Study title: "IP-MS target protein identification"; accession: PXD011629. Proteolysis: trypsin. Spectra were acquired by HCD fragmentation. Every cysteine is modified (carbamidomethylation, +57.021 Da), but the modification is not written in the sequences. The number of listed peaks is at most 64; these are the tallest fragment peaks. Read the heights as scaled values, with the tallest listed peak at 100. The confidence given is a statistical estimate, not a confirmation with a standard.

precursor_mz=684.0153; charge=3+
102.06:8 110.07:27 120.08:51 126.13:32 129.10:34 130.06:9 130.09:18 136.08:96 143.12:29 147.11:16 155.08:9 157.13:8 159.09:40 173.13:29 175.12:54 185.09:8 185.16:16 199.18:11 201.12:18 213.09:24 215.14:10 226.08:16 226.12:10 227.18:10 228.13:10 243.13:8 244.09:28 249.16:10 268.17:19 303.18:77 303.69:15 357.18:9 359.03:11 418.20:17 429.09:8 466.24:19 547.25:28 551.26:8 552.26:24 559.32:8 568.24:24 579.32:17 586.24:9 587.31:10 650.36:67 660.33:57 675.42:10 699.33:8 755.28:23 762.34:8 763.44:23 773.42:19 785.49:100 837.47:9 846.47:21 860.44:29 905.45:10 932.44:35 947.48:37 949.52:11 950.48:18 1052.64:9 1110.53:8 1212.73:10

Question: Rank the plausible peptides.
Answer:
  NHKWFATTDWIAIYQR (prob. 99%)

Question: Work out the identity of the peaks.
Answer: 110.07 -> Imm-H | 120.08 -> Imm-F | 136.08 -> Imm-Y | 159.09 -> Imm-W | 175.12 -> y1 | 303.18 -> y2 | 357.18 -> b5^2+ | 466.24 -> y3 | 551.26 -> b9^2+ | 579.32 -> y4 | 650.36 -> y5 | 763.44 -> y6 | 949.52 -> y7

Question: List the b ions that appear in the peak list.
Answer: b5 and b9.

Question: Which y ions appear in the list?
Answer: y1, y2, y3, y4, y5, y6 and y7.